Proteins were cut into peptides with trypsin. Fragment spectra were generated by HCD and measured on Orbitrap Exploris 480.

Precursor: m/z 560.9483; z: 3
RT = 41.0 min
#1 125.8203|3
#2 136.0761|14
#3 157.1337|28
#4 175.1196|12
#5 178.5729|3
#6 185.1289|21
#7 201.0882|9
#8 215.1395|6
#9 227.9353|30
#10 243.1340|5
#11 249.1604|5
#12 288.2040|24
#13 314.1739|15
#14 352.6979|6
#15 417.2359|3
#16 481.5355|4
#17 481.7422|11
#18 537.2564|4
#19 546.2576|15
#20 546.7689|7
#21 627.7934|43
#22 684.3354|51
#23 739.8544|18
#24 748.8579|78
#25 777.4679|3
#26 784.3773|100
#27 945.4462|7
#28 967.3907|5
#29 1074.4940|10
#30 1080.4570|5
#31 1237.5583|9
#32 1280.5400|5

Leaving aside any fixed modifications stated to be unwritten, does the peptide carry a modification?
None to report.

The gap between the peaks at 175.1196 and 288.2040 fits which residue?
The gap equals 113.0844 and corresponds to leucine or isoleucine (L/I), which has a residue mass of 113.0841.

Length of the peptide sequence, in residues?
Number of residues: 13.

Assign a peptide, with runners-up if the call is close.
IAELYEEEMRELR
Probability correct: 99%

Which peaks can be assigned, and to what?
y1 175.1196
y2 288.2040
y5^2+ 352.6979
y7^2+ 481.7422
y8^2+ 546.2576
y9^2+ 627.7934
y10^2+ 684.3354
y11^2+ 748.8579
y12^2+ 784.3773
b2 185.1289
b3 314.1739
y7-NH3 945.4462
y8-NH3 1074.4940
y8-H2O^2+ 537.2564
y9-NH3 1237.5583
y11-H2O^2+ 739.8544
a2 157.1337
internal AE 201.0882
internal EL-CO 215.1395
internal EL 243.1340
Imm-Y 136.0761

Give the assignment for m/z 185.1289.
Peak m/z 185.1289 -> b2: the first 2 residues (IA), charge 1+.

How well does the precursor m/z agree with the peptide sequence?
Using the theoretical m/z of 560.9469, one obtains an error of +2.5 ppm.

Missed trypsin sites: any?
1: after R10.

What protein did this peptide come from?
Desmin (Des, A0AAX6Q466, Heterocephalus glaber), residues 150 to 162; the same sequence is also encoded elsewhere (other genes: 1).